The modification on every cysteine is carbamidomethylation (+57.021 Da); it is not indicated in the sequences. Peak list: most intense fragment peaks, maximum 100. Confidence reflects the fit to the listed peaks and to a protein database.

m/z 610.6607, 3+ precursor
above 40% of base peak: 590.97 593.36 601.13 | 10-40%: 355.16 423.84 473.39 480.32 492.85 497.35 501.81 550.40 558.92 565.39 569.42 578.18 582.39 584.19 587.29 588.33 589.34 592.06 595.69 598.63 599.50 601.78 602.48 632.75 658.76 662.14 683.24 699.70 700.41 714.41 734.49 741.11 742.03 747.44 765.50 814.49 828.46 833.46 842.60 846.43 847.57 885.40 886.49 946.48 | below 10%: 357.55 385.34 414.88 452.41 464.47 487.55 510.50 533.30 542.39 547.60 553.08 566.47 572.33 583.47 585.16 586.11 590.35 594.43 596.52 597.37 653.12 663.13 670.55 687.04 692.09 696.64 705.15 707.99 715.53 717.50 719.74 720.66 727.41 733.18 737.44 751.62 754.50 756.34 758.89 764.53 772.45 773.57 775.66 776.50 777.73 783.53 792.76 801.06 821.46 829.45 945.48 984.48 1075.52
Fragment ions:
mz,ion
714.41,y6
828.46,y7 +N
885.40,y8 +G
984.48,y9 +V
542.39,y10^2 +V
720.66,y13^2 +QEV
747.44,b6
846.43,b7 +V
423.84,b7^2
945.48,b8 +V
473.39,b8^2
501.81,b9^2 +G
558.92,b10^2 +N
842.60,b15^2
492.85,y9^2 or b9-H2O^2
715.53,y6 13C
847.57,b7 13C
886.49,y8 13C
Call: DFKQEVVVGNPEEIVK
P(correct): 99%
PTMs: none
Chemical formula: C82H132N20O27
Theoretical neutral mass: 1828.9571 Da
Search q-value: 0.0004
Order not fixed by the main ion series: D1-K3, Q4-V6, P11-V15

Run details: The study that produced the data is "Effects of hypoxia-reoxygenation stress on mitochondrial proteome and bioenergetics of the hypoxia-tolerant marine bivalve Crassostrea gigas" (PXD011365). This one is from Magallana gigas. The study asks how hypoxia-reoxygenation stress changes mitochondrial function and the mitochondrial proteome and phosphoproteome of the hypoxia-tolerant Pacific oyster. Gill mitochondria from oysters exposed to normoxia (control), 24 h hypoxia, or hypoxia followed by 1 h reoxygenation were analysed. Total mitochondrial proteome (n=3 per condition) and phosphoprotein-enriched fractions (n=5 per condition) were measured. The sample: material: gill mitochondria; extract: phosphoprotein-enriched mitochondrial proteins. Cleaved with trypsin. Fragments were measured at unit resolution, so match them within 0.5 m/z.